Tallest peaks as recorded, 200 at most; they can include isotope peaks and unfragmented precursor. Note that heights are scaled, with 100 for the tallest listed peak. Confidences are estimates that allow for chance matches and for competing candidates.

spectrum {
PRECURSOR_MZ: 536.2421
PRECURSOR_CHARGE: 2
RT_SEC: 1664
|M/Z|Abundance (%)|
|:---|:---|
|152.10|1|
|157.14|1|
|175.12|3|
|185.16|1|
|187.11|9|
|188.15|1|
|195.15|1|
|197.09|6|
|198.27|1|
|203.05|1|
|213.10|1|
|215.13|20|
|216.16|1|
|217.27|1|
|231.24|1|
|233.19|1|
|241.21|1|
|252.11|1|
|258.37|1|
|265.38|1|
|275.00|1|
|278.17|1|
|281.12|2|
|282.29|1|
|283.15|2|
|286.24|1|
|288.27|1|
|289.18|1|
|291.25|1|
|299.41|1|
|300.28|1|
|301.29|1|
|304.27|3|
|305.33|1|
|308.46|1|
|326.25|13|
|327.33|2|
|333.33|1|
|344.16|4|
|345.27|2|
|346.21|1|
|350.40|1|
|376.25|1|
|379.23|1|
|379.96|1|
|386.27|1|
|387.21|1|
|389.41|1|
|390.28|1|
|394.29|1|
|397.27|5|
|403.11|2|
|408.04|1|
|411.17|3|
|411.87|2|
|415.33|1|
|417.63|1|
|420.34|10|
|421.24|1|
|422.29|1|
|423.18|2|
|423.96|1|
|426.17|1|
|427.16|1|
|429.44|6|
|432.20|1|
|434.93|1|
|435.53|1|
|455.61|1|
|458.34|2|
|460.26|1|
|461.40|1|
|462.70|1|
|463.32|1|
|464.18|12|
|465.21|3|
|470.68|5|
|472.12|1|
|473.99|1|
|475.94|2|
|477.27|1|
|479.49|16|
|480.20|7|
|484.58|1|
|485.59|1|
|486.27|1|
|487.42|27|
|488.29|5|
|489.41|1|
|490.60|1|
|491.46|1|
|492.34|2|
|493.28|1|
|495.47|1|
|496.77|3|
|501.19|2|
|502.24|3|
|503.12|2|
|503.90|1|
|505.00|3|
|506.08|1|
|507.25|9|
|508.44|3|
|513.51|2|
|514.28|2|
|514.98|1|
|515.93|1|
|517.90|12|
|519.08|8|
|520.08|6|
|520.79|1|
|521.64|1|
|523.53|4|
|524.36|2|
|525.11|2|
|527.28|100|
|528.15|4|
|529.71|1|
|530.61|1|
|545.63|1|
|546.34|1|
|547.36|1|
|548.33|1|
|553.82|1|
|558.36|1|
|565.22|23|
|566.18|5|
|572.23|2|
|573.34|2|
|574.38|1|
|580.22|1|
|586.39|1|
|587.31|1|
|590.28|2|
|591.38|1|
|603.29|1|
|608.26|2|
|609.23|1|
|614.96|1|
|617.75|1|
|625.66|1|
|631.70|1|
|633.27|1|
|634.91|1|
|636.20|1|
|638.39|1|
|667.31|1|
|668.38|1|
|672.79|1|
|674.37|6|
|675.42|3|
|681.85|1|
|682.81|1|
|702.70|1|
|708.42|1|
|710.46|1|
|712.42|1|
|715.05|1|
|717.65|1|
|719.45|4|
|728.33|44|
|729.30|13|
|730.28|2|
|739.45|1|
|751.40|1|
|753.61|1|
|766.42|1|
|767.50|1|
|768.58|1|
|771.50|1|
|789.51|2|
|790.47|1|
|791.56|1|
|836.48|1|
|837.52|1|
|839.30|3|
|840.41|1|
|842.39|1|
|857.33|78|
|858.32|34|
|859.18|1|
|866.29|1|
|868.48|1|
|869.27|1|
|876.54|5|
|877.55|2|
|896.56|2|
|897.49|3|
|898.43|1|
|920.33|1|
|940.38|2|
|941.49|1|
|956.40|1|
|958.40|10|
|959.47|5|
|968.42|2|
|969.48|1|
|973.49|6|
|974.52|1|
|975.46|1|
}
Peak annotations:
y1	175.12
y2	304.27
y3	464.18
y4	565.22
y5	728.33
y6	857.33
y7	958.40
b2	215.13
b3	344.16
b4	507.25
b7	897.49
y6-H2O	839.30
y6-H2O++	420.34
b2-H2O	197.09
b3-H2O	326.25
a2	187.11
parent-H2O++	527.28
y3 13C	465.21
b4 13C	508.44
y4 13C	566.18
y5 13C	729.30
y6-H2O 13C	840.41
y6 13C	858.32
b7 13C	898.43
y7 13C	959.47
Match: ITEYTC[Carbamidomethyl]ER
Confidence: high, 99%
Calculated monoisotopic mass: 1070.4703 Da; Precursor error: -0.6 ppm; Explained intensity: 60%; Bond coverage: 7 of 7; Species: Magallana gigas; Residues whose order the peaks leave open: none

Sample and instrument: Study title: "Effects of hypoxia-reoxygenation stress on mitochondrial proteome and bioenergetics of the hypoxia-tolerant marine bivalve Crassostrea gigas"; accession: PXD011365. The material is from Magallana gigas. Proteolysis was carried out with trypsin. MS/MS fragmentation: CID. MS2 resolution: low (0.5 m/z tolerance).